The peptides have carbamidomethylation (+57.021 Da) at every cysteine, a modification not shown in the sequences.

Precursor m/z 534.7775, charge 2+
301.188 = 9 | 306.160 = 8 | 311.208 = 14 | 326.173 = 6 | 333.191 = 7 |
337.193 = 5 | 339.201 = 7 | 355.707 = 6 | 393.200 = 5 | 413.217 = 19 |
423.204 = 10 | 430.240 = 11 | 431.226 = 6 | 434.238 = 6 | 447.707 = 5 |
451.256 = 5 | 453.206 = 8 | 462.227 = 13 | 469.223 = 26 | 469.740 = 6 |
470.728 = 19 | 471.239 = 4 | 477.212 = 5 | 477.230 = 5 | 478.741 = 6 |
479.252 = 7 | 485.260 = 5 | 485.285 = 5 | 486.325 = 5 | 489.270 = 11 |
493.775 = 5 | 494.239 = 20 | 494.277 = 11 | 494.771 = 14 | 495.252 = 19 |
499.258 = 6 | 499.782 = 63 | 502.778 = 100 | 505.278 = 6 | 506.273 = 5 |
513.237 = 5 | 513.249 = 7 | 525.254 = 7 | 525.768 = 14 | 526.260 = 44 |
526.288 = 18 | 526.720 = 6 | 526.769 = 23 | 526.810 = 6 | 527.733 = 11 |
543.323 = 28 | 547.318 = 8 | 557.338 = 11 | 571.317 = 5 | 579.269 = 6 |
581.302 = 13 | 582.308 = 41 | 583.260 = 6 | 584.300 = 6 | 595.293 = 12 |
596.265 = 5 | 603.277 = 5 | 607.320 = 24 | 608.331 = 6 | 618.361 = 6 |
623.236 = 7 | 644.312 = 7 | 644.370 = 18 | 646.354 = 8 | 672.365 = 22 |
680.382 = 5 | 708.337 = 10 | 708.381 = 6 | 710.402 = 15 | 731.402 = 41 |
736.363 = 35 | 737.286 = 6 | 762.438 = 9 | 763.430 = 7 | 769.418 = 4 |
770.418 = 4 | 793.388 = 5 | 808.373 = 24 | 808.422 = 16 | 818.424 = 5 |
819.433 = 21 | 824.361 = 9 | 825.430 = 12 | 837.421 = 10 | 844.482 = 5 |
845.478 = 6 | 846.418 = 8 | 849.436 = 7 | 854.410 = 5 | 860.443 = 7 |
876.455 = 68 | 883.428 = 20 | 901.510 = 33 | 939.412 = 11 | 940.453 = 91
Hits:
1) KGFELAM(+15.99)TR, very high
Modified residues: oxidation on M7
Calculated monoisotopic mass: 1067.5434 Da
Precursor error: -2.7 ppm
Precursor neutral mass: 1067.540 Da
Order not fixed by the main ion series: T8-R9
Ions assigned:
y3	423.204
y4	494.239
y5	607.320
y6	736.363
y7	883.428
y8	940.453
y8++	470.728
b3	333.191
b4	462.227
b6	646.354
b7	793.388
y4-CH4SO	430.240
y4-NH3	477.212
y5-CH4SO	543.323
y6-CH4SO	672.365
y7-CH4SO	819.433
y8-CH4SO	876.455
a4	434.238
a6	618.361
p-CH4SO++	502.778
p-H2O++	525.768
p-NH3++	526.260

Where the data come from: The material is from Flavobacterium sp. F52. Experimental condition: material: whole cells; medium: minimal A medium with glucose. Proteolytic enzyme: trypsin. For these measurements the instrument was Orbitrap Fusion.